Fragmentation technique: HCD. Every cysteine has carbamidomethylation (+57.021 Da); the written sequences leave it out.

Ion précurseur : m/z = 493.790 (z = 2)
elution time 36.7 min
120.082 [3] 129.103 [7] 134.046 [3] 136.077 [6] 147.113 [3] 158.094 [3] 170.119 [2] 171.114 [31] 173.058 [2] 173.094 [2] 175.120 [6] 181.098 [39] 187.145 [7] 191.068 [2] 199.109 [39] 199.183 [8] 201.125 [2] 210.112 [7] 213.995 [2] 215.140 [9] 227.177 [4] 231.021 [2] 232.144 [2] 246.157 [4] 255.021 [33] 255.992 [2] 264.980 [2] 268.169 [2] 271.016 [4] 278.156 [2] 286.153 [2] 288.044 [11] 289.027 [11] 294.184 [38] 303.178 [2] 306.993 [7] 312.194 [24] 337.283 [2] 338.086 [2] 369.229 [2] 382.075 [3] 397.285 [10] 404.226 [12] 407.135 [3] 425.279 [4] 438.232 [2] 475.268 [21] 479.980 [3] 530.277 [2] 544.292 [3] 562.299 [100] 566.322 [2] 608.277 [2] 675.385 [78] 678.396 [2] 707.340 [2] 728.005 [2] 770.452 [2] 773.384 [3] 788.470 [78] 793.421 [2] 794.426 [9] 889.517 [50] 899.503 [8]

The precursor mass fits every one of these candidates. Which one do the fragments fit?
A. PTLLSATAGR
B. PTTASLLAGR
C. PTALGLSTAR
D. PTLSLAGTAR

Answer: A, PTLLSATAGR. For the b and y ions, the match counts are 12 for A, 6 for B, 5 for C and 9 for D.

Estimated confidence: 99%
Assigned peaks: 158.094: y1-NH3 | 171.114: a2 | 173.094: internal-AT | 175.120: y1 | 181.098: b2-H2O | 187.145: internal-TL-CO | 199.109: b2 | 199.183: internal-LL-CO | 201.125: internal-LS | 215.140: internal-TL | 227.177: internal-LL | 232.144: y2 | 286.153: y3-NH3 | 294.184: b3-H2O | 303.178: y3 | 312.194: b3 | 397.285: a4 | 404.226: y4 | 425.279: b4 | 475.268: y5 | 544.292: y6-H2O | 562.299: y6 | 675.385: y7 | 770.452: y8-H2O | 788.470: y8 | 889.517: y9